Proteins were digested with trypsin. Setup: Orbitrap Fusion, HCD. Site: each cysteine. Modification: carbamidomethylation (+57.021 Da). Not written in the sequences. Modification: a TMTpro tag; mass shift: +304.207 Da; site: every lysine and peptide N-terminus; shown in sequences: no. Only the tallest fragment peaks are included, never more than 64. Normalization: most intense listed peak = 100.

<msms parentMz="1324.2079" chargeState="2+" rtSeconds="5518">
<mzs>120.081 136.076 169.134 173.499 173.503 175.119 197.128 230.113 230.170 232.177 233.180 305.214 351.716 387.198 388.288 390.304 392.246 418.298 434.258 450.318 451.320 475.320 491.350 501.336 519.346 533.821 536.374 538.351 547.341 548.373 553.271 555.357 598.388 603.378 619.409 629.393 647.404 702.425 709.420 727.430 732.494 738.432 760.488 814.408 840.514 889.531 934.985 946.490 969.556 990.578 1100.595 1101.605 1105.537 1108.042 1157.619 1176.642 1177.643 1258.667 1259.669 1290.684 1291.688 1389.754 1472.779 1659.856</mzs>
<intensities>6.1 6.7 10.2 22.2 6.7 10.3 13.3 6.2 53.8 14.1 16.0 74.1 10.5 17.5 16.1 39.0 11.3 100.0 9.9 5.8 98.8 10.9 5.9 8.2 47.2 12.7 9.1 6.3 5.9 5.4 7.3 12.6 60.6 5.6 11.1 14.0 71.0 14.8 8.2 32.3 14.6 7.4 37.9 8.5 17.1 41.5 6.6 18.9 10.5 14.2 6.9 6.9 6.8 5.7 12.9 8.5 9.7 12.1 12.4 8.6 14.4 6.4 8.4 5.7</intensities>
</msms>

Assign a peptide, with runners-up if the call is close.
LTQIETGENVTGMELEFK
Est. probability: 99%

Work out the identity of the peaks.
b1 (418.298) | y1 (451.320) | tag ion (305.214) | b3 (647.404) | y2 (598.388) | b2 (519.346) | b5 (889.531) | a1 (390.304) | b4 (760.488) | y3 (727.430) | y4 (840.514) | a4 (732.494) | b6 (990.578) | b3-H2O (629.393) | y7 (1157.619) | y8 isotope (1259.669) | y8 (1258.667) | a3 (619.409) | y5 (969.556) | b8 isotope (1177.643) | b9 (1290.684) | b8 (1176.642) | b11-H2O (1472.779) | b2-H2O (501.336) | y3-H2O (709.420) | y6 isotope (1101.605) | y6 (1100.595) | b10 (1389.754) | internal TQ (230.113) | F immonium (120.081) | a2 (491.350)